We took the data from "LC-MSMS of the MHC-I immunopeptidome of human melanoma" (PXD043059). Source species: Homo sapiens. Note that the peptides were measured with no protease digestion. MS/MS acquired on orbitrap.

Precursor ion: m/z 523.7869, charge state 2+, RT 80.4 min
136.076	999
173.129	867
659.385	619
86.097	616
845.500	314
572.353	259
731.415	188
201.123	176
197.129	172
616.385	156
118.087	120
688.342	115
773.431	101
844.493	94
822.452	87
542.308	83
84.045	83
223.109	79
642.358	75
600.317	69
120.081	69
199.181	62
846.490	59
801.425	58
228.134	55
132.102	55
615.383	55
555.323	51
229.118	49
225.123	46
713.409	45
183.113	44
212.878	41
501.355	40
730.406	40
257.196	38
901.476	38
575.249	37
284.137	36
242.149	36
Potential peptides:
1. (pyro)-QLYSGRLQV, 99%
Modifications: cyclisation to pyroglutamate on the N-terminus
Formula: C47H75N13O14
Error: +3.4 ppm
Share of listed intensity explained: 57%
Cleavages seen: 6 of 8
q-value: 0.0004
Protein's organism: Homo sapiens
Neutral mass: 1045.559 Da
Fragment matches:
136.076	999 imm(Y)
173.129	867 n/a
659.385	619 y6
86.097	616 imm(L/I)
845.500	314 n/a
572.353	259 y5
731.415	188 n/a
201.123	176 n/a
197.129	172 a2
616.385	156 n/a
118.087	120 y1
688.342	115 b6
773.431	101 a7
844.493	94 n/a
822.452	87 y7
542.308	83 n/a
84.045	83 a1
223.109	79 n/a
642.358	75 y6-NH3
600.317	69 n/a
120.081	69 n/a
199.181	62 n/a
846.490	59 n/a
801.425	58 b7
228.134	55 y2-H2O
132.102	55 n/a
615.383	55 n/a
555.323	51 y5-NH3
229.118	49 y2-NH3
225.123	46 b2
713.409	45 n/a
183.113	44 n/a
212.878	41 n/a
501.355	40 n/a
730.406	40 n/a
257.196	38 n/a
901.476	38 n/a
575.249	37 n/a
284.137	36 n/a
242.149	36 int. LQ